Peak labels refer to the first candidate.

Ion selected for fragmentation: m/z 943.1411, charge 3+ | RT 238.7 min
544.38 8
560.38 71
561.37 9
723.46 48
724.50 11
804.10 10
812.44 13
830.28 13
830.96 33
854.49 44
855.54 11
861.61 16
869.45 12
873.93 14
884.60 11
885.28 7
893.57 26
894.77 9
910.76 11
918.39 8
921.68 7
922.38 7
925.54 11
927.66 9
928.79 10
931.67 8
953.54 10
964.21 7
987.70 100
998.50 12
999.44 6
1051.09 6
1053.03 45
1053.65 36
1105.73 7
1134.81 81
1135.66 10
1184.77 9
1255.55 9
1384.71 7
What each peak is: 544.38 (b2), 560.38 (y3), 561.37 (y3 isotope), 723.46 (y4), 724.50 (y4 isotope), 830.28 (b11++), 854.49 (y5), 855.54 (y5 isotope), 869.45 (b5), 873.93 (b12++), 893.57 (b13-H2O++), 953.54 (y6), 987.70 (b15++), 998.50 (b6), 999.44 (b6 isotope), 1053.03 (b16++), 1134.81 (b17++), 1255.55 (b8), 1384.71 (b9)
Leading candidate: [TMT6plex]-WQPDIEWAEQFSGAVMYPSK[TMT6plex] 0.99
Modifications: a TMT 6/10/11-plex tag on the N-terminus and a TMT 6/10/11-plex tag on K20; Precursor error: -2.8 ppm; Matched intensity: 69%; Bonds covered: 11 of 19; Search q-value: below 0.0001

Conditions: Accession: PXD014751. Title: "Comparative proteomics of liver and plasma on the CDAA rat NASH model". organism=Rattus norvegicus. Rats were fed a choline-deficient L-amino acid-defined (CDAA) diet with cholesterol to induce NASH or a choline-supplemented (CSAA) control diet, and liver and plasma were profiled by TMT proteomics at 12 weeks to find fibrosis-predictive plasma biomarkers. Healthy and diseased animals were distributed equally across TMT plexes, and the results were integrated with liver RNA-Seq and histology. Sample details: strain: Han Wistar (RjHan:WI); time: 12 weeks on diet; diet: CDAA and CSAA animals mixed in one TMT plex. Digestion of the proteins employed trypsin. The peptide ions were fragmented by CID; the mass spectrometer was Orbitrap Fusion Lumos. Fragment m/z values are accurate only to about 0.5.